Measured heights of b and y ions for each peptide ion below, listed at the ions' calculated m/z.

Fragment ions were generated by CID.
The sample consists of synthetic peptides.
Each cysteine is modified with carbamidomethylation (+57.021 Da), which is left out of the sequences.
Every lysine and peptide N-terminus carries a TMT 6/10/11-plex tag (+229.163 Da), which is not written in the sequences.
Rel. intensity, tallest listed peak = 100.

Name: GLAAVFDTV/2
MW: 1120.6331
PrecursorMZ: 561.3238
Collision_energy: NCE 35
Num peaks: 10
219.134 14 y2
334.161 11 y3
471.313 4 b3
481.229 46 y4
542.350 18 b4
580.298 7 y5
641.418 100 b5
788.487 32 b6
903.514 39 b7
1004.561 4 b8

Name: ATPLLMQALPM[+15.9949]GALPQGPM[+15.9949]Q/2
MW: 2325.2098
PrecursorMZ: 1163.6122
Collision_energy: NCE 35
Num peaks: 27
391.165 3 y3
402.255 3 b2
448.186 7 y4
612.392 5 b4
673.297 100 y6
725.476 10 b5
786.381 17 y7
856.516 10 b6
857.419 4 y8
914.440 5 y9
984.575 15 b7
1055.612 47 b8
1061.475 4 y10
1168.696 11 b9
1265.749 2 b10
1271.612 10 y12
1342.649 3 y13
1412.784 6 b11
1469.806 2 b12
1470.708 4 y14
1540.843 16 b13
1601.748 2 y15
1653.927 93 b14
1714.833 2 y16
1879.038 7 b16
1924.969 2 y18
1936.060 2 b17

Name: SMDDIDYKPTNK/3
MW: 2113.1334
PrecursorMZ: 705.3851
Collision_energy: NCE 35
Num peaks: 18
317.202 1 b1
376.276 2 y1
490.319 2 y2
523.342 4 y5²⁺
563.270 12 b3
591.366 1 y3
604.874 100 y6²⁺
662.387 4 y7²⁺
678.297 20 b4
688.419 26 y4
713.868 8 b8²⁺
718.929 14 y8²⁺
776.443 9 y9²⁺
791.381 3 b5
833.956 2 y10²⁺
899.477 1 y11²⁺
906.408 39 b6
1069.471 2 b7

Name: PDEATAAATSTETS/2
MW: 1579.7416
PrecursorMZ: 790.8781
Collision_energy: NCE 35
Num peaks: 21
336.140 3 y3
437.188 8 y4
442.250 5 b2
524.220 18 y5
571.292 21 b3
625.268 46 y6
642.330 18 b4
696.305 44 y7
743.377 21 b5
767.342 51 y8
814.414 69 b6
838.379 10 y9
885.452 85 b7
939.427 10 y10
956.489 100 b8
1010.464 3 y11
1057.536 72 b9
1144.568 23 b10
1245.616 18 b11
1254.533 13 y13
1374.659 10 b12

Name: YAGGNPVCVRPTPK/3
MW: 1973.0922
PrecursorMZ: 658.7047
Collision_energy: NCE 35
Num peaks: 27
376.276 9 y1
393.234 24 b1
414.269 2 y5²⁺
464.271 24 b2
473.328 54 y2
521.292 7 b3
543.818 7 y7²⁺
574.376 7 y3
578.314 9 b4
593.352 4 y8²⁺
641.879 22 y9²⁺
652.343 15 b10²⁺
671.429 39 y4
692.357 59 b5
698.900 4 y10²⁺
727.411 11 y11²⁺
751.393 7 b12²⁺
755.922 57 y12²⁺
789.409 4 b6
791.440 100 y13²⁺
799.919 2 b13²⁺
827.530 4 y5
888.478 33 b7
1048.508 7 b8
1086.629 4 y7
1147.577 4 b9
1282.750 7 y9

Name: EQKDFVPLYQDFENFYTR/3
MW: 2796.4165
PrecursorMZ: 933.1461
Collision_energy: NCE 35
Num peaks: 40
359.213 2 b1
422.768 2 b3²⁺
439.230 2 y3
480.282 77 b4²⁺
487.271 2 b2
553.816 46 b5²⁺
586.298 3 y4
603.350 100 b6²⁺
651.877 13 b7²⁺
691.804 2 y10²⁺
700.341 13 y5
708.419 28 b8²⁺
748.346 1 y11²⁺
789.950 10 b9²⁺
796.873 23 y12²⁺
829.384 6 y6
844.529 2 b3
846.407 2 y13²⁺
853.980 14 b10²⁺
911.493 41 b11²⁺
959.556 8 b4
976.452 33 y7
977.455 17 y15²⁺
985.027 5 b12²⁺
1049.548 13 b13²⁺
1091.479 19 y8
1106.625 15 b5
1156.083 2 y16²⁺
1180.104 3 b15²⁺
1205.693 36 b6
1219.538 16 y9
1220.113 12 y17²⁺
1261.636 3 b16²⁺
1312.160 5 b17²⁺
1382.601 15 y10
1415.830 2 b8
1495.685 3 y11
1592.738 36 y12
1691.806 2 y13
1838.875 5 y14

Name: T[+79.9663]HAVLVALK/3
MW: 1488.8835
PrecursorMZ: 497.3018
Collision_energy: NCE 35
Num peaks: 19
274.625 1 b2²⁺
310.144 9 b3²⁺
330.236 4 y4²⁺
359.678 33 b4²⁺
376.276 68 y1
386.778 8 y5²⁺
416.220 100 b5²⁺
436.313 1 y6²⁺
465.754 83 b6²⁺
489.360 58 y2
501.273 19 b7²⁺
548.243 2 b2
557.815 54 b8²⁺
560.397 61 y3
619.280 5 b3
659.465 20 y4
718.349 20 b4
772.549 6 y5
831.433 7 b5

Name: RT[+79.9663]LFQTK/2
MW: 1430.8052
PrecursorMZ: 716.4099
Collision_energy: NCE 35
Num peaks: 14
376.276 33 y1
386.271 29 b1
477.323 39 y2
478.252 4 b5²⁺
528.776 5 b6²⁺
567.285 3 b2
605.382 31 y3
680.369 10 b3
752.450 47 y4
827.438 26 b4
865.534 100 y5
955.496 21 b5
1046.548 12 y6
1056.544 4 b6

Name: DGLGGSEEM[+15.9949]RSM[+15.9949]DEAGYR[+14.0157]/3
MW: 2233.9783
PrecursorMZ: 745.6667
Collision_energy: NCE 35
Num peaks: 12
345.197 1 b1
609.299 3 y5
631.269 2 y10²⁺
695.790 1 y11²⁺
724.326 100 y6
813.850 3 b13²⁺
845.420 1 b7
878.372 1 b14²⁺
913.890 1 b15²⁺
945.901 2 y17²⁺
974.463 2 b8
1023.933 1 b17²⁺